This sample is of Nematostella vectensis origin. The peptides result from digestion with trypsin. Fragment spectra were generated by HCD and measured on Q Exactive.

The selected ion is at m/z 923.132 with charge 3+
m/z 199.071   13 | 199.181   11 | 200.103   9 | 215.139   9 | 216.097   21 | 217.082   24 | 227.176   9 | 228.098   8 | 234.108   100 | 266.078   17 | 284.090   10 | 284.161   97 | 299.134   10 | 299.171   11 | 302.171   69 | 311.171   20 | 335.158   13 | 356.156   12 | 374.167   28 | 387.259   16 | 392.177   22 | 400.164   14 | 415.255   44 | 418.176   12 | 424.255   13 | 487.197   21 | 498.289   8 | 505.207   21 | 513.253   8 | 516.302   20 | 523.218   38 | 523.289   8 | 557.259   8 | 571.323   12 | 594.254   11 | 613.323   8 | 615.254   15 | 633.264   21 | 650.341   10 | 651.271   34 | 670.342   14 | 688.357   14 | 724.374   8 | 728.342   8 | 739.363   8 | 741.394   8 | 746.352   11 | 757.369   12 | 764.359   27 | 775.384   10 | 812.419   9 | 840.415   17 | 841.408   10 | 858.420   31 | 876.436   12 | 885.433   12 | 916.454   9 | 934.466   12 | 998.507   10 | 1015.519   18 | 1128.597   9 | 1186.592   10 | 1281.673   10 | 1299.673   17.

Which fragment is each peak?
mz,ion
234.108,y2 +SQ
335.158,y3 +T
392.177,y4 +G
523.218,y5 +M
594.254,y6 +A
651.271,y7 +G
764.359,y8 +I
934.466,y10 +GL
302.171,b3 +STL
415.255,b4 +I
516.302,b5 +T
688.357,b7 +DG
775.384,b8 +S
876.436,b9 +T
1186.592,b12 +PVN
1299.673,b13 +L
216.097,y2-18
217.082,y2-17
374.167,y4-18
505.207,y5-18
633.264,y7-18
746.352,y8-18
916.454,y10-18
284.161,b3-18
498.289,b5-18
613.323,b6-18
670.342,b7-18
757.369,b8-18
858.420,b9-18
1281.673,b13-18
387.259,a4
199.181,internal LI-28
200.103,internal AQ
215.139,internal TL
227.176,internal LI
299.171,internal QGL
311.171,internal PVN
424.255,internal PVNL
571.323,internal PVNLF

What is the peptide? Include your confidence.
1. STLITDGSTPVNLFSTAQGLIGAMGTSQ | 0.99

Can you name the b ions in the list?
b3, b4, b5, b7, b8, b9, b12 and b13.

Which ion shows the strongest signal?
The signal at m/z 234.108 is annotated y2: the last 2 residues (SQ), charge 1+.